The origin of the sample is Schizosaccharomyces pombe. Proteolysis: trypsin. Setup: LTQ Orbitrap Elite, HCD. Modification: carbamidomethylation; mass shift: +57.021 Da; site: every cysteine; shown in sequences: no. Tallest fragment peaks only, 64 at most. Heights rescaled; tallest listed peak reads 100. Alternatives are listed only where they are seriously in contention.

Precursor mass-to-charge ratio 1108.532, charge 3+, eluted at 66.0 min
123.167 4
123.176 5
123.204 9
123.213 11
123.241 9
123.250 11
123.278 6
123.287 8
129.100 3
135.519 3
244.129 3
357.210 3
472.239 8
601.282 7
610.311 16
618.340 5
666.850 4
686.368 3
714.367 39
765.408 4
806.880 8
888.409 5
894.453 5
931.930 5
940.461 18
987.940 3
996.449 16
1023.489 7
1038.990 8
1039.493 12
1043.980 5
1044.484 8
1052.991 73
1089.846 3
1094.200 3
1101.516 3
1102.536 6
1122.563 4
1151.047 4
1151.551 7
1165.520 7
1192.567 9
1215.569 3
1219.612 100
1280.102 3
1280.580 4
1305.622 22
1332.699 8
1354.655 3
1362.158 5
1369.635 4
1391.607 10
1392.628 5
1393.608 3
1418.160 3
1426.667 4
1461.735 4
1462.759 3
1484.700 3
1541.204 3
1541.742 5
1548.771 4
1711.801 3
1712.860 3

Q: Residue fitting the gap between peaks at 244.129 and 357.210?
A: Gap 113.081: leucine or isoleucine (L/I), residue mass 113.084.

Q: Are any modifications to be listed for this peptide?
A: The answer is no.

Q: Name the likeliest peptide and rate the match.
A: KDIDELPEPSNMKDYSEIPVEEFGAAMLR - 99%

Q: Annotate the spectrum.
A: y6 at 618.340 | y7 at 765.408 | y8 at 894.453 | y9 at 1023.489 | y10 at 1122.563 | y11 at 1219.612 | y11++ at 610.311 | y12 at 1332.699 | y12++ at 666.850 | y13 at 1461.735 | y14 at 1548.771 | y21++ at 1192.567 | y23++ at 1305.622 | y24++ at 1362.158 | y25++ at 1426.667 | b2 at 244.129 | b3 at 357.210 | b4 at 472.239 | b5 at 601.282 | b6 at 714.367 | b8 at 940.461 | b12 at 1369.635 | b14++ at 806.880 | b15++ at 888.409 | b16++ at 931.930 | b17++ at 996.449 | b18++ at 1052.991 | b19++ at 1101.516 | b20++ at 1151.047 | b21++ at 1215.569 | b22++ at 1280.102 | y25-NH3++ at 1418.160 | b17-NH3++ at 987.940 | b18-H2O++ at 1043.980 | b18-NH3++ at 1044.484 | a6 at 686.368 | precursor-H2O+++ at 1102.536 | b20++ M+1 at 1151.551

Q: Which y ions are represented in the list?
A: y6, y7, y8, y9, y10, y11, y12, y13, y14, y21, y23, y24 and y25.

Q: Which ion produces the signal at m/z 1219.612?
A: m/z 1219.612 is identified as y11, representing the last 11 residues (PVEEFGAAMLR), charge 1+.

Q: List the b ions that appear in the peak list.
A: b2, b3, b4, b5, b6, b8, b12, b14, b15, b16, b17, b18, b19, b20, b21 and b22.

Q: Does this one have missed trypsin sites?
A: 2: after K1 and K13.